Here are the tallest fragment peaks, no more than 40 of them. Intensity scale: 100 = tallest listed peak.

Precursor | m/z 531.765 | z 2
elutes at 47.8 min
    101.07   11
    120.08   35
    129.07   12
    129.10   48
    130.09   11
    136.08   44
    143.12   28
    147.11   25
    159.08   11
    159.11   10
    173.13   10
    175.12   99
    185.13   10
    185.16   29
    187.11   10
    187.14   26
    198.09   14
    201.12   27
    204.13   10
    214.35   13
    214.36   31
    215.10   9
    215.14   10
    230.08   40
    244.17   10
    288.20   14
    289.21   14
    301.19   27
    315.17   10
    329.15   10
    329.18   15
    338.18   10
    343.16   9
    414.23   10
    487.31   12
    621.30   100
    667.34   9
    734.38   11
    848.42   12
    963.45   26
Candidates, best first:
- VN(deam)NLPGEYR, 99%
Mods: deamidation on N2
Elemental formula: C46H71N13O16
Calculated mass: 1061.5142 Da
Cleavages seen: 6 of 8
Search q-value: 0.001
Order not fixed by the main ion series: P5-E7
Peak annotations:
- y(1), 175.12
- y(2), 338.18
- y(5), 621.30
- y(6), 734.38
- y(7), 848.42
- y(8), 963.45
- b(2), 215.10
- b(3), 329.15
- a(2), 187.11
- internal-N(deam)NL, 343.16
- imm. Y, 136.08

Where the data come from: Proteolysis: trypsin. Note that the instrument was Q Exactive HF.